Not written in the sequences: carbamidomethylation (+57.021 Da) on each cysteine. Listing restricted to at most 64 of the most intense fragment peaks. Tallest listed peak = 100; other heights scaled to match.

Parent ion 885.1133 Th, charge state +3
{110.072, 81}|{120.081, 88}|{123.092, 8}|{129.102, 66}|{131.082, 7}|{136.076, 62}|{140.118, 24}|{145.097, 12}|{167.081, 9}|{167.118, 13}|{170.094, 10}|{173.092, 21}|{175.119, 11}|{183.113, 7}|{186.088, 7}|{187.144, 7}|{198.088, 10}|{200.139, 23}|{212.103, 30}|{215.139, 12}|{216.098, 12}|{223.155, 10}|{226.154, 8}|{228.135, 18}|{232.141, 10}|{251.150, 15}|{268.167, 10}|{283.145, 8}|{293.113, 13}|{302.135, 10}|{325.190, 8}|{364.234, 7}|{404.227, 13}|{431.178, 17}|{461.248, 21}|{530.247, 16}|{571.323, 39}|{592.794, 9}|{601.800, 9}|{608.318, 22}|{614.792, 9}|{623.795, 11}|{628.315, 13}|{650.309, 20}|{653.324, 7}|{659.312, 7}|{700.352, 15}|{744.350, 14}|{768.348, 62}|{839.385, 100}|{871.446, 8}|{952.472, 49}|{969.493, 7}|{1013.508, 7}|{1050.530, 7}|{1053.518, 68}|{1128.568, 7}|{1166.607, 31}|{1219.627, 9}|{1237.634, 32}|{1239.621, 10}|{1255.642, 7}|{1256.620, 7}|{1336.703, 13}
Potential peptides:
1) TAEEVK(mal)STVNTAVALTLACFGTQR [near certain, 99%]
PTMs: malonylation on K6
Molecular formula: C112H185N31O41S
Precursor mass error: +4.4 ppm
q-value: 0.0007
Interpreted peaks: y7 = 839.385; imm F = 120.081; y9 = 1053.518; y6 = 768.348; y8 = 952.472; y11 = 1237.634; y10 = 1166.607; y5 = 608.318; b2 = 173.092; y4 = 461.248; b12-H2O 2+ = 650.309; b4 = 431.178; b5 = 530.247; b6 = 744.350; y3 = 404.227; y12 = 1336.703; int(LT) = 215.139; int(NT) = 216.098; a2 = 145.097; b11 2+ = 623.795; y1 = 175.119; b3 = 302.135; int(NT-H2O) = 198.088; y11-H2O = 1219.627; b11-H2O 2+ = 614.792; b12 2+ = 659.312; int(LT-CO) = 187.144

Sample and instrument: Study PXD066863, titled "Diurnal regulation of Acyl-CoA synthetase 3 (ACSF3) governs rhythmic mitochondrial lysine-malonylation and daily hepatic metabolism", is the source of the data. Species: Mus musculus. The study asks how the mitochondrial enzyme ACSF3 drives daily rhythms of protein lysine malonylation and hepatic metabolism. Livers from control shRNA and Acsf3 knockdown mice were collected around the clock, spiked with a common heavy SILAC liver reference, and malonylated peptides were enriched and quantified. Sample details: material: liver; genotype: Acsf3 knockdown (sh-Acsf3); time: 21 hour; extract: anti-malonyl-lysine antibody enrichment; spike-in: heavy SILAC liver reference mix. The protease used was trypsin. Precursors were fragmented using HCD; instrument: Orbitrap Exploris 480.